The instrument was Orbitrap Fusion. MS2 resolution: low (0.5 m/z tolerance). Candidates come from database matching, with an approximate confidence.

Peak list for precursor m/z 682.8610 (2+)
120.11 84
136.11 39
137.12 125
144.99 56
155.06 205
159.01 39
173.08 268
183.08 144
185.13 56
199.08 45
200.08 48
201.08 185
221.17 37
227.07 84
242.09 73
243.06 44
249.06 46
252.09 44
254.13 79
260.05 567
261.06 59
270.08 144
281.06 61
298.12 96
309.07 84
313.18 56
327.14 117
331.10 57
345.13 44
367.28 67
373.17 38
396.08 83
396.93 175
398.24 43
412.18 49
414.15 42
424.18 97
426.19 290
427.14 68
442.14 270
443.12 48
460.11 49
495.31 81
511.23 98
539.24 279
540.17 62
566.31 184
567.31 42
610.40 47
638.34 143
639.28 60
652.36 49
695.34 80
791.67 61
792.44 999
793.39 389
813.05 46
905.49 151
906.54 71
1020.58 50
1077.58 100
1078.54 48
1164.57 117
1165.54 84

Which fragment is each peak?
mz,ion
155.06,y1 +K(+8)
254.13,y2 +V
367.28,y3 +I
495.31,y4 +Q
566.31,y5 +A
695.34,y6 +E
792.44,y7 +P
396.93,y7(2+)
905.49,y8 +L
1020.58,y9 +D
511.23,y9(2+)
1077.58,y10 +G
539.24,y10(2+)
1164.57,y11 +S
201.08,b2 +EA
345.13,b4 +SG
460.11,b5 +D
137.12,y1-H2O
183.08,b2-H2O
270.08,b3-H2O
327.14,b4-H2O
442.14,b5-H2O
652.36,b7-H2O
173.08,a2
260.05,a3
567.31,y5 isotope
793.39,y7 isotope
906.54,y8 isotope
1078.54,y10 isotope
1165.54,y11 isotope

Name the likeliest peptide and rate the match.
EASGDLPEAQIVK(+8) 0.99